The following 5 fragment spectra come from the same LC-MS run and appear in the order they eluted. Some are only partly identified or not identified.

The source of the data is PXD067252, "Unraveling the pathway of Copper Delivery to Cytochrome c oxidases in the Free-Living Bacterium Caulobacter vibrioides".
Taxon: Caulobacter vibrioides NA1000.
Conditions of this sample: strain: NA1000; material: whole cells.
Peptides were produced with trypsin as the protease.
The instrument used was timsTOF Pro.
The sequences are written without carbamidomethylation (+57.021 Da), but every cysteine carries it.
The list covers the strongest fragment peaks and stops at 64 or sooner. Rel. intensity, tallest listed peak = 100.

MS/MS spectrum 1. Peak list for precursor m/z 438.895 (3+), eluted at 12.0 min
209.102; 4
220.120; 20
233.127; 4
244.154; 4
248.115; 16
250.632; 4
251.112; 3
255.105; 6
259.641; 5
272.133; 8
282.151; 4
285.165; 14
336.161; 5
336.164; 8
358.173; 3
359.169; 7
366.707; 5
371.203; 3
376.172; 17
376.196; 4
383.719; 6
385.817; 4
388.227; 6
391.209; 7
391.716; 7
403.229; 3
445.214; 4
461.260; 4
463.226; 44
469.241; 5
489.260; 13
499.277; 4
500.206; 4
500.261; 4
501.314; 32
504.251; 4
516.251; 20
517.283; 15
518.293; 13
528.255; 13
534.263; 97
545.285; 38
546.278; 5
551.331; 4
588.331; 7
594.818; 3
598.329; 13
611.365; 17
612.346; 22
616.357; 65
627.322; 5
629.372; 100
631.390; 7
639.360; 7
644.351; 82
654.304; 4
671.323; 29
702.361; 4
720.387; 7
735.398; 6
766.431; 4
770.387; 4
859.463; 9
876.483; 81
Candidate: QRPYVHASNSR
Certainty: high
Not ruled out: -
Modified residues: none
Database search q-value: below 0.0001
Interpreted peaks:
* 285.17 = b2
* 336.16 = y6^2
* 359.17 = y3-NH3
* 376.20 = y3
* 391.21 = b6^2
* 445.21 = y4-H2O
* 463.23 = y4
* 516.25 = y5-H2O
* 528.26 = b4-NH3
* 534.26 = y5
* 545.29 = b4
* 616.36 = a5
* 627.32 = b5-NH3
* 644.35 = b5
* 654.30 = y6-NH3
* 671.32 = y6
* 770.39 = y7

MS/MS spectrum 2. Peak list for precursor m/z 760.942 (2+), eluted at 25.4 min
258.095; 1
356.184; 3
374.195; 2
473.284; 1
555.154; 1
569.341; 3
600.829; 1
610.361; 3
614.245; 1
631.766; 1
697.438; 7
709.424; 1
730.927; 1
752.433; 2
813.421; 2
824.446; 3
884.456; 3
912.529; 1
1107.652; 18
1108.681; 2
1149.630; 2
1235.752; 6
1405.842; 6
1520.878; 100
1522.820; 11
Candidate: DGLKPVVDKPISPR
Certainty: high
Not ruled out: -
Modified residues: none
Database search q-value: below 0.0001
Interpreted peaks:
* 569.34 = y5
* 610.36 = b6
* 697.44 = y6
* 709.42 = b7
* 752.43 = prec-NH3^2
* 824.45 = b8
* 1107.65 = y10
* 1235.75 = y11
* 1405.84 = y13
* 1520.88 = prec

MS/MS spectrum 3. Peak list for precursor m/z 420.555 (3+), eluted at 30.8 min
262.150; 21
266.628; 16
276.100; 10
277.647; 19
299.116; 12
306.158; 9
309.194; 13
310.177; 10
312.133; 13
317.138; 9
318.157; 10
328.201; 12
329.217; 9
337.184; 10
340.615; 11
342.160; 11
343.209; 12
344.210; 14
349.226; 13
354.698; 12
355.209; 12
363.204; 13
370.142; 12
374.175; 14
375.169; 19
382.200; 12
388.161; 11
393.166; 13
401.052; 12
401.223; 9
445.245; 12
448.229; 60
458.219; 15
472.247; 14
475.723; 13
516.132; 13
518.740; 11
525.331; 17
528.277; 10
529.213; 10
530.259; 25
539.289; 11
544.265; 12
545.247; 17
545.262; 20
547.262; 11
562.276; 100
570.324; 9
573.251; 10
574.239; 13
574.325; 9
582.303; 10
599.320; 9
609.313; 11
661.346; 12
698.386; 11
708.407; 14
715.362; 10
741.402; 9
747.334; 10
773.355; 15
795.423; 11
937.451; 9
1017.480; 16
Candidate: PKPFEVNWSR
Certainty: high
Not ruled out: -
Modified residues: none
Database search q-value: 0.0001
Interpreted peaks:
* 262.15 = y2
* 388.16 = internal NWS
* 448.23 = y3
* 544.27 = y4-H2O
* 545.25 = y4-NH3
* 562.28 = y4
* 599.32 = b5
* 661.35 = y5
* 698.39 = b6
* 773.36 = y6-NH3
* 937.45 = y7
* 1017.48 = y8-NH3

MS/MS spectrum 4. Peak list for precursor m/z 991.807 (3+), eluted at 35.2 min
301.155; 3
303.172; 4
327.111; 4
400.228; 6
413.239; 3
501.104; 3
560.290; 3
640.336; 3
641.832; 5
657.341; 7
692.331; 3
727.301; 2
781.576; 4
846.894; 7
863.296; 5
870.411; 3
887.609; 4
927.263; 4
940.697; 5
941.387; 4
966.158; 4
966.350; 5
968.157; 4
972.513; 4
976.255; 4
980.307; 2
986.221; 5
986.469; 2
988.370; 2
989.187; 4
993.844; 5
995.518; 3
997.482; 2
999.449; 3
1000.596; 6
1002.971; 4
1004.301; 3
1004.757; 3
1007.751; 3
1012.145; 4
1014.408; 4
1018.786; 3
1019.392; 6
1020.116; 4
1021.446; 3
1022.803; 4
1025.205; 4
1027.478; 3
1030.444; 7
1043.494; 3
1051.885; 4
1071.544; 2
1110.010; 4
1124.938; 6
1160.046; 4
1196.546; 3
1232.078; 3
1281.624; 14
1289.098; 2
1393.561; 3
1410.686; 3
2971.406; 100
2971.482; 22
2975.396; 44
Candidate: AEVVIAYQHNHDWEPNQADVPAWQR
Certainty: low
Not ruled out: -
Interpreted peaks:
* 303.17 = y2
* 560.29 = y4
* 657.34 = y5
* 846.89 = b14^2
* 1043.49 = b18-NH3^2
* 1281.62 = y11
* 1410.69 = y12

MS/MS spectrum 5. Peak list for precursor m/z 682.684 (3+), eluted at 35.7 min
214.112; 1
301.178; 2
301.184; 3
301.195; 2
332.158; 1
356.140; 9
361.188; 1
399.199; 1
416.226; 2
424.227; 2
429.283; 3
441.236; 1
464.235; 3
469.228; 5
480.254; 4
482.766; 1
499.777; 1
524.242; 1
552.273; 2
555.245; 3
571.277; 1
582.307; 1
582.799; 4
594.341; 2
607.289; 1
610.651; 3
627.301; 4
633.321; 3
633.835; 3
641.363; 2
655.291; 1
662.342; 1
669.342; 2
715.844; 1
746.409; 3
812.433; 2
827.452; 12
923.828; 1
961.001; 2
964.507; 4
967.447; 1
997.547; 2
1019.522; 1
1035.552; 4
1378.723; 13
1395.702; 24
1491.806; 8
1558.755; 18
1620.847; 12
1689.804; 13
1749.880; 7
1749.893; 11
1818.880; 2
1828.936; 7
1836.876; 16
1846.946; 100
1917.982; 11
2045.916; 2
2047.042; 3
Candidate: AGAPEEILTEAHPHIGTFR
Certainty: high
Not ruled out: -
Modified residues: none
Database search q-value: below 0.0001
Interpreted peaks:
* 469.23 = internal PEEI
* 480.25 = y4
* 555.25 = b6
* 582.80 = y10^2
* 633.32 = y11^2
* 746.41 = y13^2
* 827.45 = y7
* 964.51 = y8
* 1035.55 = y9
* 1378.72 = y12
* 1491.81 = y13
* 1620.85 = y14
* 1749.89 = y15
* 1828.94 = y16-H2O
* 1846.95 = y16
* 1917.98 = y17